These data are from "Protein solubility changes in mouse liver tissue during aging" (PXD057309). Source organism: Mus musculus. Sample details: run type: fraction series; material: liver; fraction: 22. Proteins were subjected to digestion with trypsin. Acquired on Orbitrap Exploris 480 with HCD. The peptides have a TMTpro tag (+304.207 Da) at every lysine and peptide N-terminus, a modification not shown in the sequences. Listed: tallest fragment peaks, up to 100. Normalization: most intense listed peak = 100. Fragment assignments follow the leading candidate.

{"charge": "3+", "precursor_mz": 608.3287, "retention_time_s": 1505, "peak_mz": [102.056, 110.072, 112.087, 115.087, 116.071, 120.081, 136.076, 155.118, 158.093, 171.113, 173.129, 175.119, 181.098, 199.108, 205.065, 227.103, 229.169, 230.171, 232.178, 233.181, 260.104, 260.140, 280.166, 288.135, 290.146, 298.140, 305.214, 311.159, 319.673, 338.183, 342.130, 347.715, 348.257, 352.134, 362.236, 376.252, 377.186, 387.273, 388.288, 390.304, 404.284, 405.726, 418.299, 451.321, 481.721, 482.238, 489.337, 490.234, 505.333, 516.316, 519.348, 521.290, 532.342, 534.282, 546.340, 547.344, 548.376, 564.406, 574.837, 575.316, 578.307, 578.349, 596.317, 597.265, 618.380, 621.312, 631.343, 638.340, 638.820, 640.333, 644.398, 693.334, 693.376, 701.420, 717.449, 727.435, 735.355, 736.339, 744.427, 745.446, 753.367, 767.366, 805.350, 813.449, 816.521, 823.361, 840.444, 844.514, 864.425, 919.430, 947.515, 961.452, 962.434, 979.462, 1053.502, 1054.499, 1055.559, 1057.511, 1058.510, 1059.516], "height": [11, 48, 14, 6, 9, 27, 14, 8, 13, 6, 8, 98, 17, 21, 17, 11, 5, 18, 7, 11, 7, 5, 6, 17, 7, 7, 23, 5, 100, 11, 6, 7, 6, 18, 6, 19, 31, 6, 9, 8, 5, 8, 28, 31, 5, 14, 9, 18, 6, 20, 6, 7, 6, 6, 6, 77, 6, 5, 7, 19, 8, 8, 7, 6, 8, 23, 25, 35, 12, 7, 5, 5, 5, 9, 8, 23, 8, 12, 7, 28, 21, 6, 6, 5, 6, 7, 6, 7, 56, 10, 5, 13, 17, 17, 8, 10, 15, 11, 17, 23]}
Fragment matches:
175.119: y1+
338.183: y2+
638.340: y5+
319.673: y5++
753.367: y6+
377.186: y6++
979.462: y8+
490.234: y8++
638.820: y11++
418.299: b1+
547.344: b2+
644.398: b3+
745.446: b4+
844.514: b5+
158.093: y1-NH3+
534.282: y4-NH3+
621.312: y5-NH3+
311.159: y5-NH3++
735.355: y6-H2O+
736.339: y6-NH3+
961.452: y8-H2O+
962.434: y8-NH3+
481.721: y8-NH3++
727.435: b4-H2O+
390.304: a1+
519.348: a2+
717.449: a4+
816.521: a5+
171.113: internal PT-CO
181.098: internal PT-H2O
199.108: internal PT
227.103: internal EP
342.130: internal PED
102.056: imm(E)
112.087: imm(R-NH3)
136.076: imm(Y)
305.214: whole tag
Match: LEPTVPEDSGRYR
Conf.: 99%
Modifications: only the fixed ones | Theoretical neutral mass: 1821.9546 Da | Intensity explained: 52% | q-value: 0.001 | Protein match: Basement membrane-specific heparan sulfate proteoglycan core protein (Hspg2, Q05793)